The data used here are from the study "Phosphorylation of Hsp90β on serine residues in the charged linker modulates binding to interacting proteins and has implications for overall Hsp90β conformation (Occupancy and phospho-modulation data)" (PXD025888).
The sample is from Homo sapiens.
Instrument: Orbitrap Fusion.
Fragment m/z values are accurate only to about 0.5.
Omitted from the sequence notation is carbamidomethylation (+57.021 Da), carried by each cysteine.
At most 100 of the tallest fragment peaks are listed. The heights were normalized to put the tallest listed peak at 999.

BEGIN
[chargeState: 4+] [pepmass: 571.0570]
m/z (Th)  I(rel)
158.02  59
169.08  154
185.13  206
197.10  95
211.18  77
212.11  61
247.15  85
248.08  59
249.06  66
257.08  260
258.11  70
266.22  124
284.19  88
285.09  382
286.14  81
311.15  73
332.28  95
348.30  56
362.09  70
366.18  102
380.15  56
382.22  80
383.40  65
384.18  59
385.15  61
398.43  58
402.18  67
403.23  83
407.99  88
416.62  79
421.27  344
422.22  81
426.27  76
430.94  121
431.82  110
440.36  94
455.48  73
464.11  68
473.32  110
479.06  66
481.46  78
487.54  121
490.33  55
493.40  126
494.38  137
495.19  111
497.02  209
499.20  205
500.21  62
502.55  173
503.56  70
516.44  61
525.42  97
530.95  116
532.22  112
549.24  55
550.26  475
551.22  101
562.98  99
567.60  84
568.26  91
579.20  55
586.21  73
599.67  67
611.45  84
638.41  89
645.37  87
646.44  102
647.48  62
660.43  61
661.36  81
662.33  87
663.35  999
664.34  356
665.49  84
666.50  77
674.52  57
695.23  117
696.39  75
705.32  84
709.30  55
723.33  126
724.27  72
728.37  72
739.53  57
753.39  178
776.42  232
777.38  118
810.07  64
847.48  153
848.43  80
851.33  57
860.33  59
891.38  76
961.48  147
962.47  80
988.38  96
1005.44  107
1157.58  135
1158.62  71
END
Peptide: HFVDSHHQK(+8)PVNAIIEHVR(+10)
Assignment confidence: secure
Modified residues: a heavy SILAC label on K9 and a heavy SILAC label on R19
Chemical formula: C89[13C]12H155N27[15N]6O27
Precursor mass error: -0.3 ppm
Explained intensity: 56%
Bond coverage: 16 of 18
Source protein: Staphylococcal nuclease domain-containing protein 1 (SND1, Q7KZF4)
Organism: Homo sapiens
Measured neutral mass: 2280.199 Da
Order not shown by the fragments: H1-F2, V3-D4
Peak labels:
663.35,y5
550.26,y4
285.09,b2
664.34,y5 isotope
421.27,y3
257.08,a2
776.42,y6
185.13,y1
499.20,b4
753.39,b13 2+
847.48,y7
961.48,y8
1157.58,y10
723.33,b6
430.94,b7 2+
777.38,y6 isotope
530.95,y9 2+
532.22,y4-H2O
366.18,b3-H2O
551.22,y4 isotope
562.98,b9 2+
988.38,b8
332.28,y5 2+
568.26,b5-H2O
284.19,y2
645.37,y5-H2O
611.45,b10 2+
705.32,b6-H2O
403.23,y3-H2O
422.22,y3 isotope
962.47,y8 isotope
211.18,y3 2+
586.21,b5
724.27,b6 isotope
1158.62,y10 isotope
362.09,b6 2+
810.07,b14 2+
500.21,b4 isotope
860.33,b7